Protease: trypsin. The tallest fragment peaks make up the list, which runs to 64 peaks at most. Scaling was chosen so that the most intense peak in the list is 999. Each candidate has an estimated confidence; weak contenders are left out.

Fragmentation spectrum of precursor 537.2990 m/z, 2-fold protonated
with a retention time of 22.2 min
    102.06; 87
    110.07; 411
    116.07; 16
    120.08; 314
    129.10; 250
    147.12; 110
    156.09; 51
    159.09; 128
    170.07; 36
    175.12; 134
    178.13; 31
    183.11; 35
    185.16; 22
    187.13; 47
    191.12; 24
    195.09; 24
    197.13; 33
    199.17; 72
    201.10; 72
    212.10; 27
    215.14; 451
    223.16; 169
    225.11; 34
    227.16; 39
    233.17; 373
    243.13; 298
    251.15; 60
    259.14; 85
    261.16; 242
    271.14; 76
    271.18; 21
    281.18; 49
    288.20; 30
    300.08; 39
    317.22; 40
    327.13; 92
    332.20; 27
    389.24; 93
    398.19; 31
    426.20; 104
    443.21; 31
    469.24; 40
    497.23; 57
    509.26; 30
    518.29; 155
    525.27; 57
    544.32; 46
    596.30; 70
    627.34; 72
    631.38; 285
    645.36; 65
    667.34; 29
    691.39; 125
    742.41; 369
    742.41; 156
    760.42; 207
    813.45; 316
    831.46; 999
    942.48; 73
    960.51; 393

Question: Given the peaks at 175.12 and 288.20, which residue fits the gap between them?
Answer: Gap 113.08: leucine or isoleucine (L/I), residue mass 113.08.

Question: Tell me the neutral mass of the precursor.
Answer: From (m/z − 1.00728) × 2 we get 1072.583 Da.

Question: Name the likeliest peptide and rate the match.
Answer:
* LEAELETIR (90%)

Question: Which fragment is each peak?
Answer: y1 = 175.12 | y2 = 288.20 | y4 = 518.29 | y5 = 631.38 | y6 = 760.42 | y7 = 831.46 | y8 = 960.51 | b2 = 243.13 | b4 = 443.21 | y2-NH3 = 271.18 | y6-H2O = 742.41 | y7-H2O = 813.45 | y8-H2O = 942.48 | a2 = 215.14 | E immonium = 102.06

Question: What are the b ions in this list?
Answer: b2 and b4.

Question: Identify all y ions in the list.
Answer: y1, y2, y4, y5, y6, y7 and y8.

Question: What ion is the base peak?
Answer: The peak at m/z 831.46 is the ion y7, which here means the last 7 residues (AELETIR), charge 1+.